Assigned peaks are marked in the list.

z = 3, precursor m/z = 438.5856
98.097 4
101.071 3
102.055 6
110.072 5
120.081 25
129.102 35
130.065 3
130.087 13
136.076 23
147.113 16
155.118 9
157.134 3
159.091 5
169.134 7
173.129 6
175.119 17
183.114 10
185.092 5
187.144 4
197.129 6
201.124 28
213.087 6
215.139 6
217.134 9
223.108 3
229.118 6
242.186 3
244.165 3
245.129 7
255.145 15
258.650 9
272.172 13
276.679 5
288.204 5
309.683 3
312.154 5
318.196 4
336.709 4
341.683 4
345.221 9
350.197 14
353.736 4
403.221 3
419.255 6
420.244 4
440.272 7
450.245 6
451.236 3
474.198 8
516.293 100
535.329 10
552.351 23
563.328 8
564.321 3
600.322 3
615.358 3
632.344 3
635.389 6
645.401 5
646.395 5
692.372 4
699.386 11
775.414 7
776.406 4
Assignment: no reliable match

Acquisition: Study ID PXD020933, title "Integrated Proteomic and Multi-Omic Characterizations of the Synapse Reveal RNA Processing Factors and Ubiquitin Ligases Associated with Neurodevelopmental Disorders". Species listed for the study: Homo sapiens and Mus musculus. PSD fractionation (sucrose/Triton/deoxycholate) or antibody immunoprecipitation from cortex lysate; SDS-PAGE, gel slices trypsin-digested, peptides extracted, stage-tip desalting; nanoLC (EASY-nLC1200) on Q Exactive Plus Orbitrap. Sample conditions: strain: hiPSC-derived induced neurons; material: induced neurons; time: 3 weeks; extract: postsynaptic density fraction. Protein cleavage by trypsin. The experiment used HCD for fragmentation.